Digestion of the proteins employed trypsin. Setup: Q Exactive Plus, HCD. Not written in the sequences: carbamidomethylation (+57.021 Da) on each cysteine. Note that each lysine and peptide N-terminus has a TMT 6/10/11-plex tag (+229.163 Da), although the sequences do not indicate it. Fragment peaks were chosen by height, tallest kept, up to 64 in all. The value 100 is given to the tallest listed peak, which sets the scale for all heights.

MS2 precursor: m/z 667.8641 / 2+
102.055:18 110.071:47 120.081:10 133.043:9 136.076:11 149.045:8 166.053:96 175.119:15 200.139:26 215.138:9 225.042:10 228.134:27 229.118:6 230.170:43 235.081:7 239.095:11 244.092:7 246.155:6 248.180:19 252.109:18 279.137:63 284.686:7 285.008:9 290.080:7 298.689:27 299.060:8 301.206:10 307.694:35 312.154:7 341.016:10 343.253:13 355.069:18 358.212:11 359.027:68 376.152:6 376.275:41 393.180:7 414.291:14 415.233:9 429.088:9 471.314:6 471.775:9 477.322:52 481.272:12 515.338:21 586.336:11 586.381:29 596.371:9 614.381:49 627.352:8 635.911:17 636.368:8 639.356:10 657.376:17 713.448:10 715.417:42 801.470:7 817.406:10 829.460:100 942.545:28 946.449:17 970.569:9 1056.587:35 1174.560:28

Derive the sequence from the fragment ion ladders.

With a charge of 2+, the precursor at m/z 667.8641 amounts to 1333.714 Da as a neutral molecule.

y fragments, read from the C-terminus, starting with one water and one proton (19.018):
y1 166.053: +147.035 = M(+15.99)
y2 279.137: +113.084 = L/I
y3 393.180: +114.043 = N
MH+ - last y ion: 941.54 = residues not identified by this step

The b-ion series, read from the N-terminus, with a start of 1.007 (one proton):
b1 301.206: +300.199 = A with the terminal +229.16
b2 414.291: +113.085 = L/I
b3 515.338: +101.047 = T
b4 586.381: +71.043 = A
b5 715.417: +129.036 = E
b6 829.460: +114.043 = N
b7 942.545: +113.085 = L/I
b8 1056.587: +114.042 = N
Beyond the last b ion, up to the whole peptide (MH+, less water): 260.12 = tentatively L/I + M(+15.99), or P + Y, order unknown

Peptide: ALTAENINIM(ox) | calculated mass: 1333.711 Da. The mass differences alone cannot distinguish L from I.

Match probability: 99%
Fragment assignments: 102.055 immonium E, 166.053 y1, 215.138 y2-CH4SO, 230.170 whole tag, 279.137 y2, 301.206 b1, 376.152 y3-NH3, 393.180 y3, 414.291 b2, 515.338 b3, 586.381 b4, 715.417 b5, 801.470 a6, 829.460 b6, 942.545 b7, 1056.587 b8